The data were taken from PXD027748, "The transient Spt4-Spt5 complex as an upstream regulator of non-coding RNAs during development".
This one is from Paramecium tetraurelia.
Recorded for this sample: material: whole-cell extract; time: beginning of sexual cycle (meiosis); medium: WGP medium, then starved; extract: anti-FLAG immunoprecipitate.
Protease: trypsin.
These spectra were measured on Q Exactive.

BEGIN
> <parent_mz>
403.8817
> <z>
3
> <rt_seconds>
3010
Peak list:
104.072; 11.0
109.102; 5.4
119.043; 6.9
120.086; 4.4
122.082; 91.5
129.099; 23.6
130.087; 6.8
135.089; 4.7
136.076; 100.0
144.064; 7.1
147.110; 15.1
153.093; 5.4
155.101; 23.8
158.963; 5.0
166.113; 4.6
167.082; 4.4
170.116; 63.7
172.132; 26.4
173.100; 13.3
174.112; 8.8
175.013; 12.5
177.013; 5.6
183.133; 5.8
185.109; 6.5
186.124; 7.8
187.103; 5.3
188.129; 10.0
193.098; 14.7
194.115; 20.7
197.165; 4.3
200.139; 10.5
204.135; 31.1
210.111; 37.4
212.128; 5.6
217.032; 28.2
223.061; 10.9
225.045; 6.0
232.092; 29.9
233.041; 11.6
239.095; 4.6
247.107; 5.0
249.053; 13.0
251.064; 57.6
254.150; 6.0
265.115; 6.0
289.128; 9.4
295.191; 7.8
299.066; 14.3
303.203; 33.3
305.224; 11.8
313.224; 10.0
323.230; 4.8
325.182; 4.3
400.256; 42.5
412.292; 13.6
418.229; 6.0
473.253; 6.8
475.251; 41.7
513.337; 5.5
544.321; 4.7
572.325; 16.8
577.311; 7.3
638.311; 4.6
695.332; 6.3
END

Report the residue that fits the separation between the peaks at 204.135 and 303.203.
The gap amounts to 99.068; the matching residue is valine (V) at residue mass 99.068.

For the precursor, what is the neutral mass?
Neutral mass = 3 × (m/z − 1.00728) = 1208.623 Da.

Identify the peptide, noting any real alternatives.
#1 KALVCGYGDVGK - 99%

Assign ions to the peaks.
ion	m/z
y1-NH3	130.087
imm Y	136.076
y2-H2O	186.124
b2	200.139
y2	204.135
y3	303.203
b3	313.224
b4	412.292
y4	418.229
y5	475.251
b6	572.325
y6	638.311
y7	695.332

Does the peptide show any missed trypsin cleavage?
Yes, 1; the enzyme did not cut after K1.

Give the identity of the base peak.
m/z 136.076 represents imm Y, namely the immonium ion of tyrosine.

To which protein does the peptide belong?
Adenosylhomocysteinase (GSPATT00004317001, A0BCF6), residues 257 to 268.

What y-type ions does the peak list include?
y2, y3, y4, y5, y6 and y7.